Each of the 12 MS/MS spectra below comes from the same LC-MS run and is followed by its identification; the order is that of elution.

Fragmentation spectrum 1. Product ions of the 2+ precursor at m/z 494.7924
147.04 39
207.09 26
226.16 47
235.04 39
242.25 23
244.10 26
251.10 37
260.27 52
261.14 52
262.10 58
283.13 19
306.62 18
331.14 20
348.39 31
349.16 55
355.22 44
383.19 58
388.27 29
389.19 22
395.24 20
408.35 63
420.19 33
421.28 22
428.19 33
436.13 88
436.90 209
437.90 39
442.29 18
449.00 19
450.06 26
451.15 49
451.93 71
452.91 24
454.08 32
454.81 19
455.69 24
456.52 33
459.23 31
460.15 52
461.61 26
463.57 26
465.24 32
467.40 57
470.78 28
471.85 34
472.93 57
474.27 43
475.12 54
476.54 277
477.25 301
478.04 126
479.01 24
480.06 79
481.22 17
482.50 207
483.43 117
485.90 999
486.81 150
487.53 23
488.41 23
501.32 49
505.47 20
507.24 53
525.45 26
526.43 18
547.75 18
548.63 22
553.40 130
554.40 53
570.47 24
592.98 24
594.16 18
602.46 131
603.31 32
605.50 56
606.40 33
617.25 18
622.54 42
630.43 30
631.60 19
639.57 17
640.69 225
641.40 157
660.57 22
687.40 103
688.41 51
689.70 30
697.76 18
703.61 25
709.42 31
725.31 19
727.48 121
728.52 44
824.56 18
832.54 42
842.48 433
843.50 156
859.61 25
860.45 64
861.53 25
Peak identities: y1 147.04, a2 242.25, y2 262.10, y3 349.16, b3 383.19, y4 436.13, b4 482.50, precursor-H2O++ 485.90, y5 507.24, b5 553.40, b5 13C 554.40, b7-H2O 709.42, b7 727.48, b7 13C 728.52, y8 832.54, b8 842.48, b8 13C 843.50
Proposed sequence: RIIVASSDK
Assignment confidence: 99%
Alternatives: nothing close
Chemical formula: C42H77N13O14
Precursor error: -1.1 ppm

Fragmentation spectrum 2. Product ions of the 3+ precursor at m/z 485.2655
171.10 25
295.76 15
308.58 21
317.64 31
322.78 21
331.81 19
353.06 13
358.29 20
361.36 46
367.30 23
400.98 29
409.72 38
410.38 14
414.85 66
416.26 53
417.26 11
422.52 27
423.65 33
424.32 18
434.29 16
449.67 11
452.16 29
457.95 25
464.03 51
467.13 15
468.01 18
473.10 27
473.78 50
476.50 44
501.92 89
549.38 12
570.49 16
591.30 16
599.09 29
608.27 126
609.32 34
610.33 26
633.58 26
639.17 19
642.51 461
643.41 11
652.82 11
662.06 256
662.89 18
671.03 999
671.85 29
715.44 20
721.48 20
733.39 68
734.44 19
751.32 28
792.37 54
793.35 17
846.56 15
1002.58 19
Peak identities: b2 171.10, b7-H2O++ 322.78, b8++ 367.30, b9-H2O++ 414.85, b9++ 423.65, b5 452.16, y9++ 501.92, y5 608.27, y5 13C 609.32, y12++ 642.51, y13-H2O++ 662.06, y13++ 671.03, y6 721.48, b8 733.39, b8 13C 734.44, y7 792.37, y7 13C 793.35
Proposed sequence: IGSGHPIAIQSM(+15.99)VK
Assignment confidence: 99%
Alternatives: nothing close
Chemical formula: C63H108N18O19S
Precursor error: -0.8 ppm

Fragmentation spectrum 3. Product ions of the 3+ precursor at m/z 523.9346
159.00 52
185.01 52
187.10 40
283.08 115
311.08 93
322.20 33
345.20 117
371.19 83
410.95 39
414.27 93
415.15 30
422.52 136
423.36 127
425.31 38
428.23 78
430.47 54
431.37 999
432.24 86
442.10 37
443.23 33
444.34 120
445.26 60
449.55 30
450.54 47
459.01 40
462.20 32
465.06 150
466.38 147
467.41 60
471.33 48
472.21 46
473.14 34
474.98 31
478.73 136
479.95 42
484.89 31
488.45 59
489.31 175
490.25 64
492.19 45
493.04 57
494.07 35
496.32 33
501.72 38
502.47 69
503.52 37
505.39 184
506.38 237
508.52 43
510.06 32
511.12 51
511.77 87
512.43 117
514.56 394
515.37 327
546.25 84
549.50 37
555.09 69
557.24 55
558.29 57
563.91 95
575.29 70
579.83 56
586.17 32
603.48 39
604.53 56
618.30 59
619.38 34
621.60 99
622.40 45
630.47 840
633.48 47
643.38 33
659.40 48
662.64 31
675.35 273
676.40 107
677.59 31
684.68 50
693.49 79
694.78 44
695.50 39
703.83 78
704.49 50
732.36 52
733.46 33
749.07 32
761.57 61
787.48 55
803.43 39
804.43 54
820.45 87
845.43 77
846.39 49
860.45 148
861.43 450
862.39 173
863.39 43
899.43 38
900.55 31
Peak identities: a2 283.08, b2 311.08, y3 345.20, y4 444.34, y9-H2O++ 506.38, b9++ 563.91, y11++ 630.47, y6 643.38
Proposed sequence: YFTEEEKQAVVAR
Assignment confidence: 99%
Alternatives: nothing close
Chemical formula: C70H108N18O23
Precursor error: -1.0 ppm

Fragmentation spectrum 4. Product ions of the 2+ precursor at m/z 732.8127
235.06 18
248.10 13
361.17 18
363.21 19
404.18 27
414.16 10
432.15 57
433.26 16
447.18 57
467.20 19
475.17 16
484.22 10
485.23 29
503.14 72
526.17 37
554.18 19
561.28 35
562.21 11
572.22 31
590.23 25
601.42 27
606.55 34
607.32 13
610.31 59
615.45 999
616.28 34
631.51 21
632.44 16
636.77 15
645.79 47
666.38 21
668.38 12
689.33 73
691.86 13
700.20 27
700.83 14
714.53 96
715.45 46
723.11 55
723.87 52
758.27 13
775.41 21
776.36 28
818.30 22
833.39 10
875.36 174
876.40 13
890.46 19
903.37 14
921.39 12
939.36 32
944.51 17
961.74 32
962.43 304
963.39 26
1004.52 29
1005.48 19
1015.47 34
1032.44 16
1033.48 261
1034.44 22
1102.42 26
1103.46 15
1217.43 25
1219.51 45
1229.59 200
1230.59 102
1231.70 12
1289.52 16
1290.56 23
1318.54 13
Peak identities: y2 248.10, y3 363.21, a4 404.18, b4 432.15, b4 13C 433.26, b5-H2O 485.23, b5 503.14, y4 526.17, b6-H2O 572.22, b6 590.23, y10++ 610.31, y11++ 645.79, y5 689.33, b8 776.36, y6 818.30, y7 875.36, y7 13C 876.40, b9 939.36, y8 962.43, y8 13C 963.39, y9-H2O 1015.47, y9 1033.48, y9 13C 1034.44, b10 1102.42, b10 13C 1103.46, b11 1217.43, y10 1219.51, b12 1318.54
Proposed sequence: SSAWASGEYYDTK
Assignment confidence: 90%
Alternatives: nothing close
Chemical formula: C65H89N15O24
Precursor error: -6.6 ppm

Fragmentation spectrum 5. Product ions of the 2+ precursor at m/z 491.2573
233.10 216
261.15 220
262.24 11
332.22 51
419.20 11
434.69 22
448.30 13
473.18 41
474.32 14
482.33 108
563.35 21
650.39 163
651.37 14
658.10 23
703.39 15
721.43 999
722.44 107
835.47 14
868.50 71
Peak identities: a2 233.10, b2 or y2-NH3 261.15, b4 419.20, y8++ 434.69, precursor-H2O++ 482.33, y5 563.35, y6 650.39, y6 13C 651.37, y7-H2O 703.39, y7 721.43, y7 13C 722.44, b8 835.47, y8 868.50
Proposed sequence: LFASDVAMK
Assignment confidence: 99%
Alternatives: nothing close
Chemical formula: C44H72N10O13S
Precursor error: -0.1 ppm

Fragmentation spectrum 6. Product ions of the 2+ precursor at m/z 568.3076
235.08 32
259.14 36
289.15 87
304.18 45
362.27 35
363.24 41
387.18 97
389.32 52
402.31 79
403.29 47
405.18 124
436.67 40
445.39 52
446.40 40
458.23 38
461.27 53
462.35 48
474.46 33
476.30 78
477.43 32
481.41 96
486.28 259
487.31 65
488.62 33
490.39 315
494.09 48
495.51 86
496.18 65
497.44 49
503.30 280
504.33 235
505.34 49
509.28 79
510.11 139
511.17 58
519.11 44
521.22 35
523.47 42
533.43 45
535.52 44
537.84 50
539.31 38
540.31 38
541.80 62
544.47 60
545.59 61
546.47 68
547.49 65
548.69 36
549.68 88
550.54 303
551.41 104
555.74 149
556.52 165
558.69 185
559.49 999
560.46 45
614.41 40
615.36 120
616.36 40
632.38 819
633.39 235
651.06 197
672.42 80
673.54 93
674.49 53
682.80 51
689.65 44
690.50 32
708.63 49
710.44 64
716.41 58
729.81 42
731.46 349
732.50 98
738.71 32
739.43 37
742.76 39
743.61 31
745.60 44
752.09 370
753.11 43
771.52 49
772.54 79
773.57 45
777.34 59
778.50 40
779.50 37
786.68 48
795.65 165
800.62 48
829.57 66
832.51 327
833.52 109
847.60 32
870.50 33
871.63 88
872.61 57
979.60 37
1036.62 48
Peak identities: y2 289.15, b3 304.18, b4-H2O 387.18, y3 402.31, b4 405.18, y8-H2O++ 481.41, b5-H2O or y4-NH3 486.28, y8++ 490.39, y4 503.30, b5 504.33, b5 13C 505.34, precursor-H2O++ 559.49, y5-H2O 614.41, b6-H2O or y5-NH3 615.36, y5 632.38, b6 633.39, b7-H2O 716.41, y6 731.46, y6 13C 732.50, b8-H2O 829.57, y7 832.51, y7 13C 833.52, y8 979.60, y9 1036.62
Proposed sequence: VGFTVETINR
Assignment confidence: 99%
Alternatives: nothing close
Chemical formula: C50H82N14O16
Precursor error: -2.4 ppm

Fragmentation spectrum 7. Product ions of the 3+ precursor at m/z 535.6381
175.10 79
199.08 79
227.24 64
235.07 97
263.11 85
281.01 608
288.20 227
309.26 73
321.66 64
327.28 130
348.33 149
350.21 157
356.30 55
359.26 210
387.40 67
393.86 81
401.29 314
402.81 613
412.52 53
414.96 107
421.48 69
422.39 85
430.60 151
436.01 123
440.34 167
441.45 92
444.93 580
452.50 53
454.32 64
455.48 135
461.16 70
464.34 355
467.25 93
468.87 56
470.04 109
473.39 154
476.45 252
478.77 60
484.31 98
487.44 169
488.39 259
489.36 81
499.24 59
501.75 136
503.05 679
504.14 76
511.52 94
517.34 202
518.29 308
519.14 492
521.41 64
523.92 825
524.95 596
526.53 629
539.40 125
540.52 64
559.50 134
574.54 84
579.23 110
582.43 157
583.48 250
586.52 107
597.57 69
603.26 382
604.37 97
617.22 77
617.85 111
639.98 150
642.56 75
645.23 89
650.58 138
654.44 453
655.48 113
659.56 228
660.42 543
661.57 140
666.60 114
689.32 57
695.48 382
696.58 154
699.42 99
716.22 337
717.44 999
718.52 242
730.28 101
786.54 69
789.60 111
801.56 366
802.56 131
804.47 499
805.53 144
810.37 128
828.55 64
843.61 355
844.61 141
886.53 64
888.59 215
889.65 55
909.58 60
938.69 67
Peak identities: y1 175.10, y2 288.20, b3-H2O 309.26, b3 327.28, y7++ 359.26, y3 401.29, y8++ 402.81, b4-H2O 422.39, b4 440.34, b8++ 444.93, b9-H2O++ 464.34, b9++ 473.39, y9++ 476.45, y4 488.39, y4 13C 489.36, b10++ 501.75, b5-H2O 521.41, b5 539.40, b11++ 559.50, y11++ 583.48, y5 or b12++ 603.26, y12++ 639.98, b13-H2O++ 650.58, b6 654.44, b6 13C 655.48, b13++ 659.56, y6 660.42, y6 13C 661.57, b14++ 716.22, y7 717.44, y7 13C 718.52, b7 801.56, b7 13C 802.56, y8 804.47, y8 13C 805.53, b8 888.59, b8 13C 889.65
Proposed sequence: KVVLVDFSGGDSLIR
Assignment confidence: 99%
Alternatives: nothing close
Chemical formula: C72H121N19O22
Precursor error: -0.6 ppm

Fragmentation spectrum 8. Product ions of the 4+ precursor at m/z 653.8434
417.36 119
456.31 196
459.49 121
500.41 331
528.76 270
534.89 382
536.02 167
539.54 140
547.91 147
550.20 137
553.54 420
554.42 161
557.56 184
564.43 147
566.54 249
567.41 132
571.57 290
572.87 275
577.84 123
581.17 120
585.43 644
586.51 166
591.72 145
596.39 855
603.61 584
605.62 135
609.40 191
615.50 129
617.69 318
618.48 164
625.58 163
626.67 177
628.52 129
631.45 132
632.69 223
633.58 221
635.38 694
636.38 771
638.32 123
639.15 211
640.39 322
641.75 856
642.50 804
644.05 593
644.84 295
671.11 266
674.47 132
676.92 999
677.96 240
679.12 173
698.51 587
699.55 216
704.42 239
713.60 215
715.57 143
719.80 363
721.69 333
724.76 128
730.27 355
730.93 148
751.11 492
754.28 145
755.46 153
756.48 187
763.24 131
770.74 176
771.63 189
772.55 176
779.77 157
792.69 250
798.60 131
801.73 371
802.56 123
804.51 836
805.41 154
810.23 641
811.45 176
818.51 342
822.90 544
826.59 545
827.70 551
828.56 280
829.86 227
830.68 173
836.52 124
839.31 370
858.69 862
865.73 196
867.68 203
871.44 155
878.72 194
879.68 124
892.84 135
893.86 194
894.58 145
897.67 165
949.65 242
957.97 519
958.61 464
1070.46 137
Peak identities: y4 456.31, y5 585.43, y5 13C 586.51, y6 698.51, y6 13C 699.55, b13++ 751.11, b14++ 801.73, y7 826.59, b15++ 858.69, y8 897.67, b17++ 957.97
Proposed sequence: IAPM(+15.99)EHVYLGPEFTNAQIEPVLK
Assignment confidence: 98%
Alternatives: nothing close
Chemical formula: C120H186N28O35S
Precursor error: +3.4 ppm

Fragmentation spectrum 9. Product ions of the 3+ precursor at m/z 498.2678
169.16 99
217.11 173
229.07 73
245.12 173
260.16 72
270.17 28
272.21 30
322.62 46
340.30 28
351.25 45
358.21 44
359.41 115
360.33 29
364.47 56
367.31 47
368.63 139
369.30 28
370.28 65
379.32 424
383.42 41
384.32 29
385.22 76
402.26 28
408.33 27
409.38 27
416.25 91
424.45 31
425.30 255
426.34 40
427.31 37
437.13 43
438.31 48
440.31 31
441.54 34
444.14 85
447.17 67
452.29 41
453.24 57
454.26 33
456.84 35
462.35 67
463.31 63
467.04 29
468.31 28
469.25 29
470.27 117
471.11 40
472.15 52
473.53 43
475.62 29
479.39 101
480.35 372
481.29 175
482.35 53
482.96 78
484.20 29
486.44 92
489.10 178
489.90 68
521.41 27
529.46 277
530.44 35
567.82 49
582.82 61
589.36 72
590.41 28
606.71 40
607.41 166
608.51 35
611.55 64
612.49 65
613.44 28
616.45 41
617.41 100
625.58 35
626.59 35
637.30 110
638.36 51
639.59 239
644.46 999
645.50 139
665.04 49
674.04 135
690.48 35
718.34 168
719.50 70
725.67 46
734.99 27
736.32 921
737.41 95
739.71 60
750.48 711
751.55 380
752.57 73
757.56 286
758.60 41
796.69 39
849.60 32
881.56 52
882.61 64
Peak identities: y3 359.41, y3 13C 360.33, b6++ 368.63, y7++ 379.32, a4 or b7-H2O++ 416.25, b7++ 425.30, y8++ or b4 444.14, y5 529.46, y5 13C 530.44, b5-H2O 589.36, b5 607.41, b5 13C 608.51, b11++ 617.41, y11++ 639.59, y6 644.46, y6 13C 645.50, b12++ 674.04, b6-H2O 718.34, b6-H2O 13C 719.50, b6 736.32, b6 13C 737.41, y7 757.56, y7 13C 758.60
Proposed sequence: NTLDYEIDGIVIK
Assignment confidence: 99%
Alternatives: nothing close
Chemical formula: C67H109N15O23
Precursor error: -0.3 ppm

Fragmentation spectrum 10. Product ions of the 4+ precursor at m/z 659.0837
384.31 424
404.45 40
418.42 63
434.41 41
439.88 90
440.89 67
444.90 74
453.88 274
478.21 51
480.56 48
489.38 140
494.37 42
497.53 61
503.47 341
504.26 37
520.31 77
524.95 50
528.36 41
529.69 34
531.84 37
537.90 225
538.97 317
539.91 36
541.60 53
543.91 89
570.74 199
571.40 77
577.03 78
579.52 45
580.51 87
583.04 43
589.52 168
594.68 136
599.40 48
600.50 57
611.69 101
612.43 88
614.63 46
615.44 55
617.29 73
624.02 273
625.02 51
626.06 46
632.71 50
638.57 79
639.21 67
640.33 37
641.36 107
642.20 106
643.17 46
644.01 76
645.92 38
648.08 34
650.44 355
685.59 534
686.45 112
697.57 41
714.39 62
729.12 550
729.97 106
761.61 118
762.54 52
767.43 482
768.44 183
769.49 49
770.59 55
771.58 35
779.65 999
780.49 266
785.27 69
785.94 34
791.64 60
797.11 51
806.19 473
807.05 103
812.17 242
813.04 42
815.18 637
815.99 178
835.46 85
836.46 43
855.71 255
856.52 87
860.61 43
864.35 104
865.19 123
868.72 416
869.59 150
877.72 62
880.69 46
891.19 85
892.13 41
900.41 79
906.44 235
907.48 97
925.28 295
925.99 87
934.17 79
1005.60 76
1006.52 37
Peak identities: y7++ 384.31, b8++ 453.88, b4 478.21, b9++ 503.47, b10++ 538.97, y15+++ 543.91, b11++ 589.52, b12-H2O++ 624.02, y12++ 685.59, y13++ 729.12, y7 767.43, y7 13C 768.44, y14++ 779.65, y15++ 815.18, b7 835.46, b7 13C 836.46, y16++ 864.35, b8 906.44, b8 13C 907.48, b9 1005.60, b9 13C 1006.52
Proposed sequence: DM(+15.99)SKPFIAVATSFNDIIPGHIGMR
Assignment confidence: 99%
Alternatives: nothing close
Chemical formula: C117H185N31O34S2
Precursor error: -3.2 ppm

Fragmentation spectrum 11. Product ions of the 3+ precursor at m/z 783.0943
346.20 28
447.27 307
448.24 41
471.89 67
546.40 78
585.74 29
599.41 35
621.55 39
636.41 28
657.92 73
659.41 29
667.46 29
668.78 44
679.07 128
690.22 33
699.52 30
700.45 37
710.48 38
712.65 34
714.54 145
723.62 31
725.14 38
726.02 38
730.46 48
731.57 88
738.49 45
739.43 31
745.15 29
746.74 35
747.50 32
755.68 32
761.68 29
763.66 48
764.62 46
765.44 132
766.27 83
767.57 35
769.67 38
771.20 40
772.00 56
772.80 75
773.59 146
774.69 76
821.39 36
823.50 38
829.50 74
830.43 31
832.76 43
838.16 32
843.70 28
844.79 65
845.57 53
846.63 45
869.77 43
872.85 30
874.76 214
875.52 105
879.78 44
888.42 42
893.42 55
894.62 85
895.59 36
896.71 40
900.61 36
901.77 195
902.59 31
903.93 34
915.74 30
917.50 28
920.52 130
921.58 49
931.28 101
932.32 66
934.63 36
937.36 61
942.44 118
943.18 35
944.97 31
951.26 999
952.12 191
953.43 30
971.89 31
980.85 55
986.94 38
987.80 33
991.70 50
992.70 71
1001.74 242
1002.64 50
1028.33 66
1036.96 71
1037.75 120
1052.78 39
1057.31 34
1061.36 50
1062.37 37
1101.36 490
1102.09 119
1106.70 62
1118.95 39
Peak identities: y3 346.20, y4 447.27, y4 13C 448.24, y5 546.40, y6 659.41, b12++ 679.07, b13++ 714.54, y7 773.59, y7 13C 774.69, b7 829.50, b7 13C 830.43, b16++ 901.77, y8 920.52, y8 13C 921.58, b17++ 951.26, b18++ 1001.74, b20++ 1101.36, y10 1106.70
Proposed sequence: VRPEYALILDADAFNIVTAQK
Assignment confidence: 99%
Alternatives: nothing close
Chemical formula: C107H171N27O32
Precursor error: +1.2 ppm

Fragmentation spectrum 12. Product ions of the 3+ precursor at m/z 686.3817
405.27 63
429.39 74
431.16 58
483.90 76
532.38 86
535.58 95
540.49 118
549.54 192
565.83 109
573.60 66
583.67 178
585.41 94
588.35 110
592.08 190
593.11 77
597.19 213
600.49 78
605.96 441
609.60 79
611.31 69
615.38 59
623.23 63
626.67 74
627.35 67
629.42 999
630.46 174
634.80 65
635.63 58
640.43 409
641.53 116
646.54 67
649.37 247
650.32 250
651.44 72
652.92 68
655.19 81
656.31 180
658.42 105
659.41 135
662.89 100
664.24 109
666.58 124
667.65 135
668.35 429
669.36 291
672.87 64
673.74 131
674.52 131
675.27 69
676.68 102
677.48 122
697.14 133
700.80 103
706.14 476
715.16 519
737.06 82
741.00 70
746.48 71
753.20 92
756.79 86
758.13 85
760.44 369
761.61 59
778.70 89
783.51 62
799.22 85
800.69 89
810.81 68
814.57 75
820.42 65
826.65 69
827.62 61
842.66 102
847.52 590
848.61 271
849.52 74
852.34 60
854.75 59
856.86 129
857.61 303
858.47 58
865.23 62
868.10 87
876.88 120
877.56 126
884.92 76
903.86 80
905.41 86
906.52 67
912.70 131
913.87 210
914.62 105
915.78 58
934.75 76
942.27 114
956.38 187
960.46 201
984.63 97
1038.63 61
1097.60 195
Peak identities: y5 532.38, b10++ 549.54, y11++ 565.83, b11++ 605.96, y6 629.42, y6 13C 630.46, b12-H2O++ 640.43, b12++ 649.37, b13-H2O++ 706.14, b13++ 715.16, y7 760.44, y7 13C 761.61, y15++ 800.69, b7 814.57, b15++ 820.42, y8 847.52, y8 13C 848.61, b17++ 912.70, y9 960.46, b9 984.63, b10 1097.60
Proposed sequence: KDLTQDLLGLLSMPNIASK
Assignment confidence: 99%
Alternatives: nothing close
Chemical formula: C90H157N23O29S
Precursor error: -0.3 ppm

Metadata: Conditions of this sample: run type: fraction series; organism: Methanosaeta and Candidatus Velamenicoccus archaeovorus (enrichment culture); material: cells; medium: methanogenic medium with limonene as carbon source; extract: 10 000 S pellet (10kS cells); fraction: gel slice 01. Digestion of the proteins employed trypsin. Mass spectrometer LTQ Orbitrap Velos, fragmentation CID. Low-resolution MS/MS; allow 0.5 m/z on fragment masses.